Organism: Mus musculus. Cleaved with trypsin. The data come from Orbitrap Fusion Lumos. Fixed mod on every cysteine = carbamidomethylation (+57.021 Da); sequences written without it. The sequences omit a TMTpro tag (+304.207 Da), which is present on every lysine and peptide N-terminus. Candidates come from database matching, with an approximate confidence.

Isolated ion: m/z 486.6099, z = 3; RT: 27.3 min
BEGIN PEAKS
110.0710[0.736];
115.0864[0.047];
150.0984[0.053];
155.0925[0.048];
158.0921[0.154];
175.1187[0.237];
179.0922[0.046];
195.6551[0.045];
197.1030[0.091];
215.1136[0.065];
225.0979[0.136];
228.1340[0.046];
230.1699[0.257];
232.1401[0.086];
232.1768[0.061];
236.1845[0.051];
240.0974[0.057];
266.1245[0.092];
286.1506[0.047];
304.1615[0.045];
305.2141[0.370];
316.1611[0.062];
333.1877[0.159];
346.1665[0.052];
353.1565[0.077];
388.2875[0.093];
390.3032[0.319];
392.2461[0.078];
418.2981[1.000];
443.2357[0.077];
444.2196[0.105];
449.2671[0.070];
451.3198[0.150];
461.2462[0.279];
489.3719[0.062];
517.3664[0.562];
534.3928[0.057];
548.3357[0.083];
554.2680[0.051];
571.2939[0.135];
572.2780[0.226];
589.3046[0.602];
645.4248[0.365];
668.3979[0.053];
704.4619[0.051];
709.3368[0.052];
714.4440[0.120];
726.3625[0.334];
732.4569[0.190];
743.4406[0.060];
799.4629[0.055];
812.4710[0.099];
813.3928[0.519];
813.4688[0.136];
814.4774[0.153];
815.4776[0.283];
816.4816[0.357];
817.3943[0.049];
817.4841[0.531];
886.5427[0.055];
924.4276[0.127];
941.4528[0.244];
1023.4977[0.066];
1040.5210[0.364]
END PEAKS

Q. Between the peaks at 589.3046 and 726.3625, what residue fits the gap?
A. The gap equals 137.0579 and corresponds to histidine (H), which has a residue mass of 137.0589.

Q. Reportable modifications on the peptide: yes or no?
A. None to report.

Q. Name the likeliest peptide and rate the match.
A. IVQSHQQTGR (0.99)

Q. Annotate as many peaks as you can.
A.
y1+ +R: 175.1187
y2+ +G: 232.1401
y3+ +T: 333.1877
y4+ +Q: 461.2462
y5+ +Q: 589.3046
y6+ +H: 726.3625
y7+ +S: 813.3928
y8+ +Q: 941.4528
y9+ +V: 1040.5210
b1+ +I: 418.2981
b2+ +V: 517.3664
b3+ +Q: 645.4248
b4+ +S: 732.4569
y1-NH3+: 158.0921
y2-NH3+: 215.1136
y3-NH3+: 316.1611
y4-H2O+: 443.2357
y4-NH3+: 444.2196
y5-H2O+: 571.2939
y5-NH3+: 572.2780
y5-H2O++: 286.1506
y6-NH3+: 709.3368
y8-NH3+: 924.4276
y9-NH3+: 1023.4977
b4-H2O+: 714.4440
a1+: 390.3032
a2+: 489.3719
a4+: 704.4619
internal-SH-CO: 197.1030
internal-SH: 225.0979
internal-VQ: 228.1340
internal-HQ: 266.1245
internal-QSH: 353.1565
H immonium: 110.0710
cleaved tag: 305.2141

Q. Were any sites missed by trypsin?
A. No site was missed.

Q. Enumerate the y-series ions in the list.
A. y1, y2, y3, y4, y5, y6, y7, y8 and y9.